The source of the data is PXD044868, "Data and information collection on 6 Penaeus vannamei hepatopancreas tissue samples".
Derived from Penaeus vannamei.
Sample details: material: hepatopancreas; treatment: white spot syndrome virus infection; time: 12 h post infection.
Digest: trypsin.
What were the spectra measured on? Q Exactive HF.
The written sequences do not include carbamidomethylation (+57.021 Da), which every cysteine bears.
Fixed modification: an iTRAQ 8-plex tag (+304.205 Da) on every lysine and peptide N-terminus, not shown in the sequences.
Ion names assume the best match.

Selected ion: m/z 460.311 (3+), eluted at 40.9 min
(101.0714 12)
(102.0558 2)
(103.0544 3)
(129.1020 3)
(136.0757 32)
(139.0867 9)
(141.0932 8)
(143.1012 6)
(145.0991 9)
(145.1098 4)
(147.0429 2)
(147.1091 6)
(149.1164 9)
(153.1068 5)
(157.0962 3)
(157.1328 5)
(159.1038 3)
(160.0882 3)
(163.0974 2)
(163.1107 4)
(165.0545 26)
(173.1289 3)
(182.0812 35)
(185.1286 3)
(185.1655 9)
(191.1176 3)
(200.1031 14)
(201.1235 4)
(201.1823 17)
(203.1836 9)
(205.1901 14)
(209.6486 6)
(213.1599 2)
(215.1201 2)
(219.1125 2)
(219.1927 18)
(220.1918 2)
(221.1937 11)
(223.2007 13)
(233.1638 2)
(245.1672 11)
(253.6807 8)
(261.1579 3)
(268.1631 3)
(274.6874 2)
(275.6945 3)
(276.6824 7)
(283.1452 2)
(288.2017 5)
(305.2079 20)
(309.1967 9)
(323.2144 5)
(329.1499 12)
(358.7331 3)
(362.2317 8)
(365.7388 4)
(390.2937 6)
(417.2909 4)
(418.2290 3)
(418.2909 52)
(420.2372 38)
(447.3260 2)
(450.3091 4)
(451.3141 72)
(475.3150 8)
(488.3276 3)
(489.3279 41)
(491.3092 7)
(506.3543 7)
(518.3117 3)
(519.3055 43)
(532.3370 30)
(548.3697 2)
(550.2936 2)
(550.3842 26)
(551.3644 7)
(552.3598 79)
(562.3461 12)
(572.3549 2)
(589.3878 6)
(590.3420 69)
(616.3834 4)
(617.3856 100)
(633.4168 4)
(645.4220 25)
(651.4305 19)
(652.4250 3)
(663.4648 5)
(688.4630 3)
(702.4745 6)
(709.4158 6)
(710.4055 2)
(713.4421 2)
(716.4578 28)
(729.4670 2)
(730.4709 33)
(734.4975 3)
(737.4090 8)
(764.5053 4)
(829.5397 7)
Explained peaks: y2²⁺ 275.6945, tag ion 305.2079, b1 362.2317, a2 447.3260, y1 451.3141, b2 475.3150, b3 532.3370, y2 550.3842, b4 645.4220, y3 663.4648, a5 688.4630, b5 716.4578, y4 734.4975, b6 829.5397
Assignment: GIGLAIVK
Reliability: 99%
Mods: only the fixed ones; Calculated monoisotopic mass: 1377.9169 Da; Intensity explained: 20%; Bonds covered: 7 of 7; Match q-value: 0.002; Order not shown by the fragments: none